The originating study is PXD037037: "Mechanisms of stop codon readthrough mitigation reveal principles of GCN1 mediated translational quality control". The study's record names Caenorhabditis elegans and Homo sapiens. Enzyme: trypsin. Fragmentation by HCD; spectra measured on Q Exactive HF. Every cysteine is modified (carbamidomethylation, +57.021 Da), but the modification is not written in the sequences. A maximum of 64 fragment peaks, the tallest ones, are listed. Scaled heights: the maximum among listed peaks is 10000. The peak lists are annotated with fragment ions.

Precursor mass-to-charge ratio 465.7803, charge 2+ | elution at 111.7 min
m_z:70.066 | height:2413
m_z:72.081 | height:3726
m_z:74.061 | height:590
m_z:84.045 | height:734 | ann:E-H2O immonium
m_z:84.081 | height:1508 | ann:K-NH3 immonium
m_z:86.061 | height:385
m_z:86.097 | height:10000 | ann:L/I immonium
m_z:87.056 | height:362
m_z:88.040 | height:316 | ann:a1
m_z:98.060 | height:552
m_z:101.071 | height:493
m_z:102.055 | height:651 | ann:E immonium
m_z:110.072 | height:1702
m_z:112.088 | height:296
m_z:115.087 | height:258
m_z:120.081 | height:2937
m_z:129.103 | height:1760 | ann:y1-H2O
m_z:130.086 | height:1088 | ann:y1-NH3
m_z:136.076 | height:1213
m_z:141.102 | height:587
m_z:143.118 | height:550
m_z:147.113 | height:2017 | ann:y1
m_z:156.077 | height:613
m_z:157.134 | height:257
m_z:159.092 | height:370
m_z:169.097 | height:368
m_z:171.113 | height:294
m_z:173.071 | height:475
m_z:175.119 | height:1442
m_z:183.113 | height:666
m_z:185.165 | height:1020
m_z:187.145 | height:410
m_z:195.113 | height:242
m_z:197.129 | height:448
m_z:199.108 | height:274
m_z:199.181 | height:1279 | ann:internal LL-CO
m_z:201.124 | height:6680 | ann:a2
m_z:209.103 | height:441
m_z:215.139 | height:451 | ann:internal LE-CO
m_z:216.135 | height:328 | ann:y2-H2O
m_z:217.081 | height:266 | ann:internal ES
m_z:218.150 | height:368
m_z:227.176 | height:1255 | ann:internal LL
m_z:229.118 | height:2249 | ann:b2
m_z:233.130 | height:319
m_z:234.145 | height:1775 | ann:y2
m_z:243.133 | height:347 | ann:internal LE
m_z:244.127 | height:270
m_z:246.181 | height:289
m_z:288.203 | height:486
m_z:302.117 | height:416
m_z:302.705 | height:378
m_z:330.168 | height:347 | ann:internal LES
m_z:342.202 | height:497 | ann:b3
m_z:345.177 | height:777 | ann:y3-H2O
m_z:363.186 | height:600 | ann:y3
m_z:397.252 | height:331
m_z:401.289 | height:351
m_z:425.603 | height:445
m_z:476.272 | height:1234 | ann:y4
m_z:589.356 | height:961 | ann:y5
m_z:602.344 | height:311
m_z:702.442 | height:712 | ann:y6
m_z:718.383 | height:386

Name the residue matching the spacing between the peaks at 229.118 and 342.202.
Difference 113.084, in line with leucine or isoleucine (L/I) (residue mass 113.084).

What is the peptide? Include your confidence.
DLLILESK (very strong, 99%)

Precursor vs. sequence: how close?
The m/z should be 465.7790 in theory, so the error is +2.9 ppm.

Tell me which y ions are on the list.
y1, y2, y3, y4, y5 and y6.

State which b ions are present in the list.
b2 and b3.